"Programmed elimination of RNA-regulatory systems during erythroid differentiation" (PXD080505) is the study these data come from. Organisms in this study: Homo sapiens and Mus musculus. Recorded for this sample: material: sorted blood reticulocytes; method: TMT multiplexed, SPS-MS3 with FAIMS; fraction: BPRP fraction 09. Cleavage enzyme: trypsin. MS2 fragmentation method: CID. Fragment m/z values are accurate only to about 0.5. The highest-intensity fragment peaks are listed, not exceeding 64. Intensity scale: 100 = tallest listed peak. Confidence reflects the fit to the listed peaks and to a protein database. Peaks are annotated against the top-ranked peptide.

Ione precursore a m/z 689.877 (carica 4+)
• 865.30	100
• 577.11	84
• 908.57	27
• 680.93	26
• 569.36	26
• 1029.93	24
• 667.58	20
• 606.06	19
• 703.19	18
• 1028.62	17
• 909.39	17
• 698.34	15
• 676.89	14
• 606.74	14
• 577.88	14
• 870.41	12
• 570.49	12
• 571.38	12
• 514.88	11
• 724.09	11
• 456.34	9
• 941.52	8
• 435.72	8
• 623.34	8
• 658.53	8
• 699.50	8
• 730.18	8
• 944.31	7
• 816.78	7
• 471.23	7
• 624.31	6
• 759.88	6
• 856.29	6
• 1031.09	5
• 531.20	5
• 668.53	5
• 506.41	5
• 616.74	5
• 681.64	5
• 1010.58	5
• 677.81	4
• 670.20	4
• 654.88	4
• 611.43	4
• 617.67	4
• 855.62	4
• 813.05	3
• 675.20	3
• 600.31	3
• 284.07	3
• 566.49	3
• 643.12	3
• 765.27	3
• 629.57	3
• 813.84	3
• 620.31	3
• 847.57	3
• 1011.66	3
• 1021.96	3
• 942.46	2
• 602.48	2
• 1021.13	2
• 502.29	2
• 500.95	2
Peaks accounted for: 435.72 b6 2+, 456.34 b2, 514.88 b8 2+, 569.36 b3, 570.49 b3 isotope, 577.11 y17 3+, 606.06 y18 3+, 667.58 y13 2+, 676.89 b11 2+, 698.34 b4, 699.50 b4 isotope, 703.19 y14 2+ or b12-H2O 2+, 765.27 y7, 865.30 y17 2+, 870.41 b6, 908.57 y18 2+, 941.52 b7, 942.46 b7 isotope, 1010.58 b8-H2O, 1011.66 b8-H2O isotope, 1028.62 b8, 1029.93 y21 2+
Top hit: [TMT6plex]-LLLEN[Deamidated]GASPNLATTAGHTPLHTAAR [0.90]
Formula: C117[13C]4H199N34[15N]O38
Intensity explained: 64%
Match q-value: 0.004
Protein match: Ankyrin-1 (Ank1, Q02357)
Protein's organism: Mus musculus
Measured neutral mass: 2755.479 Da